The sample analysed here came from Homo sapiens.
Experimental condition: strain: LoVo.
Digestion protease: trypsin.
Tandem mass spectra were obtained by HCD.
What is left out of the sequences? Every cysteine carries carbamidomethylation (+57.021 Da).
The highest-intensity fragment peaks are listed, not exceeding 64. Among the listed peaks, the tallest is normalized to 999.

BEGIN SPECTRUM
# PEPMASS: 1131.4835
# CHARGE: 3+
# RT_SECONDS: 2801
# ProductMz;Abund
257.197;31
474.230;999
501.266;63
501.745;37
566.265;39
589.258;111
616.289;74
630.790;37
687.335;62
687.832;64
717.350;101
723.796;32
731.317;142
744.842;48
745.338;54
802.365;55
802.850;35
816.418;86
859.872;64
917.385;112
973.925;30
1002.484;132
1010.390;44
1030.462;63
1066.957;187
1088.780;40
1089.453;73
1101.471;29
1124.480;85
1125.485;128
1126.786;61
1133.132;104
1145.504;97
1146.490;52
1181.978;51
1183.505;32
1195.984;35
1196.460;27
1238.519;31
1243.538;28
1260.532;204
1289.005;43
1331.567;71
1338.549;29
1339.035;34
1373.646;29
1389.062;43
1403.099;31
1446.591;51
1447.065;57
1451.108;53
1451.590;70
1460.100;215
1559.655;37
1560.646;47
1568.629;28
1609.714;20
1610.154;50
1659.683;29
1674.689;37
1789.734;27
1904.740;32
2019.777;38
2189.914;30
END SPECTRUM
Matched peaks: 474.230 -> y4, 589.258 -> y5 +D, 717.350 -> y6 +K, 816.418 -> y7 +V, 1002.484 -> y9 +GE, 501.745 -> y9 2+, 566.265 -> y10 2+ +E, 630.790 -> y11 2+ +E, 1373.646 -> y12 +L, 687.335 -> y12 2+, 744.842 -> y13 2+ +D, 802.365 -> y14 2+ +D, 859.872 -> y15 2+ +D, 973.925 -> y17 2+ +ID, 1066.957 -> y19 2+ +GE, 1124.480 -> y20 2+ +D, 1181.978 -> y21 2+ +D, 1238.519 -> y22 2+ +I, 1331.567 -> y24 2+ +GE, 1389.062 -> y25 2+ +D, 1568.629 -> y28 2+ +EDD, 1088.780 -> y29 3+ +K, 257.197 -> b2 +KK, 501.266 -> b4 +ED, 616.289 -> b5 +D, 731.317 -> b6 +D, 917.385 -> b8 +GE, 1030.462 -> b9 +I, 1145.504 -> b10 +D, 1260.532 -> b11 +D, 1446.591 -> b13 +GE, 723.796 -> b13 2+, 1559.655 -> b14 +I, 1674.689 -> b15 +D, 1789.734 -> b16 +D, 1904.740 -> b17 +D, 2019.777 -> b18 +D, 1010.390 -> b18 2+, 1195.984 -> b21 2+ +LEE, 1289.005 -> b23 2+ +GE, 1338.549 -> b24 2+ +V, 1460.100 -> b26 2+ +KD, 1243.538 -> y11-NH3, 1451.108 -> b26-H2O 2+, 1451.590 -> b26-NH3 2+, 1125.485 -> p-H2O 3+, 687.832 -> y12 2+ isotope, 745.338 -> y13 2+ isotope, 1560.646 -> b14 isotope
Interpretation: KKEDDDGEIDDGEIDDDDLEEGEVKDPSDR
Posterior probability: 0.99
Chemical formula: C135H210N36O66; Calculated monoisotopic mass: 3391.4183 Da; Explained intensity: 86%; Bonds covered: 22 of 29; Stretches of unproven order: E3-D4, G7-E8, G12-E13, G22-E23, P27-R30